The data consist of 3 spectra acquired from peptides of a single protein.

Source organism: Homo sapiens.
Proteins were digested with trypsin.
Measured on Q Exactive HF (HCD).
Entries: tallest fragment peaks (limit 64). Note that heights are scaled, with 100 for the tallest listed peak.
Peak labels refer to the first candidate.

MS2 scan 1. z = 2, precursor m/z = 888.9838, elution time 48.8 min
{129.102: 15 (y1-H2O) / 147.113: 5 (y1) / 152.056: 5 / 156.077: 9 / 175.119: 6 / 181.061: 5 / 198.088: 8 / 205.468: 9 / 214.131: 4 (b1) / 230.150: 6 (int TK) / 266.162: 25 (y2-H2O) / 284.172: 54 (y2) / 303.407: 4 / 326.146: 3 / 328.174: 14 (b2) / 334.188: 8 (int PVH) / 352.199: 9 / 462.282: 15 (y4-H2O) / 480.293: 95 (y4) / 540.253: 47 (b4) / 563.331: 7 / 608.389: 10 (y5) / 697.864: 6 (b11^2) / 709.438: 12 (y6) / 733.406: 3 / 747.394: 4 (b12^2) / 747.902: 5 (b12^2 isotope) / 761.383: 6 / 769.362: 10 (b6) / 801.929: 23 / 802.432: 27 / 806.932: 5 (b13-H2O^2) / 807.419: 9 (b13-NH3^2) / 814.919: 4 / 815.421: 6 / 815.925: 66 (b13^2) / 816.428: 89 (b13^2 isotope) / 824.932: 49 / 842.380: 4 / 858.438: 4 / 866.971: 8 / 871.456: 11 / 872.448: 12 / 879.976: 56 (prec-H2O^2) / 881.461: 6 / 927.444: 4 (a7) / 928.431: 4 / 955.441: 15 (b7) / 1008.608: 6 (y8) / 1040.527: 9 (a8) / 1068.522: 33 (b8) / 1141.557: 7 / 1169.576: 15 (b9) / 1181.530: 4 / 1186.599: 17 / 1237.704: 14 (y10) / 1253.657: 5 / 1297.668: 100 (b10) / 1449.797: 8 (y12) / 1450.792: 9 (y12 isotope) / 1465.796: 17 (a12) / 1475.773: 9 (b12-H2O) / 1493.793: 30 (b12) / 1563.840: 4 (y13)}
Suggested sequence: [+57.0215]-RNPDTQWITKPVHK
Confidence: 0.85

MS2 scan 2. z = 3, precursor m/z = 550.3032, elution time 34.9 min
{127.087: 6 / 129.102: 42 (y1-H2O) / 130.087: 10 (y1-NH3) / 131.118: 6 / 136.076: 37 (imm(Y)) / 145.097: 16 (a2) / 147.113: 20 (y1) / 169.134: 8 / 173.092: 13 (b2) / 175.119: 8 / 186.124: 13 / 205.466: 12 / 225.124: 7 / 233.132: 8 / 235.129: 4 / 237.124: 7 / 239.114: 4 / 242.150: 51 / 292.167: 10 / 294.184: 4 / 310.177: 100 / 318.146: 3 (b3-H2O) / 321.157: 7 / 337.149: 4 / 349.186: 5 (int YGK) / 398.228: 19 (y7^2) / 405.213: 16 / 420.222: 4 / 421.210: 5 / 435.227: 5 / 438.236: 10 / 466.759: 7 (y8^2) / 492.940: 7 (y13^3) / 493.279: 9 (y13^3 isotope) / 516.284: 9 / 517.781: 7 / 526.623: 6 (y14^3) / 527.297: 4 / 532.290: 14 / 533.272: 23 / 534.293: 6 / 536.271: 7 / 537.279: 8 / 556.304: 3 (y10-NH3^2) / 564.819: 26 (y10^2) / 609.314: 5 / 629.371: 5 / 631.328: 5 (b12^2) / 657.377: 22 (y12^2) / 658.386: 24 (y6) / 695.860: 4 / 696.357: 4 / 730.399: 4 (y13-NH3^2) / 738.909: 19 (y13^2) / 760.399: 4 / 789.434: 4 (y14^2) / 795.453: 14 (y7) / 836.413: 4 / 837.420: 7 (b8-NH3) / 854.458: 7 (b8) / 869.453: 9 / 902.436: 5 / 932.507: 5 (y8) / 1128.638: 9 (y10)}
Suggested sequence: ATYGKPVHHGVNQLK
Confidence: 0.99

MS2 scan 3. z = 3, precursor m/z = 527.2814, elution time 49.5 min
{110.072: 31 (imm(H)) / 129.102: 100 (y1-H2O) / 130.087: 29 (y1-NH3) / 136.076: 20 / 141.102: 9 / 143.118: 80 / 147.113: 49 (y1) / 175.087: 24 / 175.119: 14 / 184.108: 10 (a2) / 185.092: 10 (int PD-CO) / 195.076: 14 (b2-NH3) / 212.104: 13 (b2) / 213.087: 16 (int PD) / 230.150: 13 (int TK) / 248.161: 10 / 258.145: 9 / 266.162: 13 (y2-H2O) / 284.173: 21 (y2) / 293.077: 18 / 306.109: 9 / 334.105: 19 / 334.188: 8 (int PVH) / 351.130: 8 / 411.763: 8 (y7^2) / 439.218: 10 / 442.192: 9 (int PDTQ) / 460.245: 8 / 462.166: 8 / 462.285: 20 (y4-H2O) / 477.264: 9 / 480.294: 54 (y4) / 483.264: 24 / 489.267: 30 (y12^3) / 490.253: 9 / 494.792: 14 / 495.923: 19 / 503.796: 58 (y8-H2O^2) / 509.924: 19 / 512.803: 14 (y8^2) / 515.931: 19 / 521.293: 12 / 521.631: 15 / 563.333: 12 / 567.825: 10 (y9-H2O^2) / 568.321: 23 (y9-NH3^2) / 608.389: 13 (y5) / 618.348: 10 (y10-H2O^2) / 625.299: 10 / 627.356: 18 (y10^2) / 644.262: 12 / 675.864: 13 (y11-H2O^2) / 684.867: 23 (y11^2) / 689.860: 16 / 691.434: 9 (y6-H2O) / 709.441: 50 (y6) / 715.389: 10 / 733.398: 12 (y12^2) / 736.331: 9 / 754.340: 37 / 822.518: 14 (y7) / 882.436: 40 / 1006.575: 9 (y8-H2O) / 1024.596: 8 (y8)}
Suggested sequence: NPDTQW[+15.9949]ITKPVHK
Confidence: 0.90

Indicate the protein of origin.
Large ribosomal subunit protein eL15 (RPL15, P61313).

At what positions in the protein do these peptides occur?
ATYGKPVHHGVNQLK (79-93), RNPDTQWITKPVHK (144-157), NPDTQWITKPVHK (145-157).

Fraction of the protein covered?
Coverage by residue: 29 of 204 (14%).